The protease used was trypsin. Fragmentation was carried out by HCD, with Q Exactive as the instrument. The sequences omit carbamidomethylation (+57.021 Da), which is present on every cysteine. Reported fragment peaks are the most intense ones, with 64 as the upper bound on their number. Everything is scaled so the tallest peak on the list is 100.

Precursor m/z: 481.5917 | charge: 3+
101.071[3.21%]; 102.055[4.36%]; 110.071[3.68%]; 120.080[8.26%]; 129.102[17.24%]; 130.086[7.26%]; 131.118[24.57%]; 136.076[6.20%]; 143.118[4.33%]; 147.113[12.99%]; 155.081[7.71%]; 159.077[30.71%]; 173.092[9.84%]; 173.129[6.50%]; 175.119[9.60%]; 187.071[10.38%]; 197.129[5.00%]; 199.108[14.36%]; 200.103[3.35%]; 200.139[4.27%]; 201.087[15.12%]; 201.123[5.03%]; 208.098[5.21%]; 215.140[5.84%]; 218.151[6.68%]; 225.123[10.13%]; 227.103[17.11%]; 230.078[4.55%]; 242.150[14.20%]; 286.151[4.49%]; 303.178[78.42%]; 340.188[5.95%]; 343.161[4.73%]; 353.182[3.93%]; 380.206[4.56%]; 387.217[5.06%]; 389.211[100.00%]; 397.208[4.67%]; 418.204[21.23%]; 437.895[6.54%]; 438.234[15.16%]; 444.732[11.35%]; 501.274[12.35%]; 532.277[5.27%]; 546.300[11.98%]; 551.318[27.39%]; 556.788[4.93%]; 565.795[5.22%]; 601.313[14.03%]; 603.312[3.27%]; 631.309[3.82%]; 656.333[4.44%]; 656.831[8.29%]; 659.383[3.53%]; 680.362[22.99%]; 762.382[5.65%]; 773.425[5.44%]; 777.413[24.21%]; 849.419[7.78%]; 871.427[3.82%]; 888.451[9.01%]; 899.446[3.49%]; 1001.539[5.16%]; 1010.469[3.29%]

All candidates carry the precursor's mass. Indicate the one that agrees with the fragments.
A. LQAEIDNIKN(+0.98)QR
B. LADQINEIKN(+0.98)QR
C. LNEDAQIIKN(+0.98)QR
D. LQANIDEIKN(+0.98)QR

Answer: A (LQAEIDNIKN(+0.98)QR).

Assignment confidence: very strong
Labelled peaks:
* 303.178 = y2
* 418.204 = y3
* 242.150 = b2
* 601.313 = y10 2+
* 501.274 = y8 2+
* 546.300 = y4
* 444.732 = y7 2+
* 225.123 = b2-NH3
* 175.119 = y1
* 888.451 = y7
* 656.831 = y11-NH3 2+
* 773.425 = y6
* 565.795 = y9 2+
* 1001.539 = y8
* 387.217 = y6 2+
* 556.788 = y9-H2O 2+
* 343.161 = internal-IDN
* 286.151 = y2-NH3
* 656.333 = y11-H2O 2+
* 102.055 = E immonium
* 871.427 = y7-NH3
* 659.383 = y5
* 101.071 = Q immonium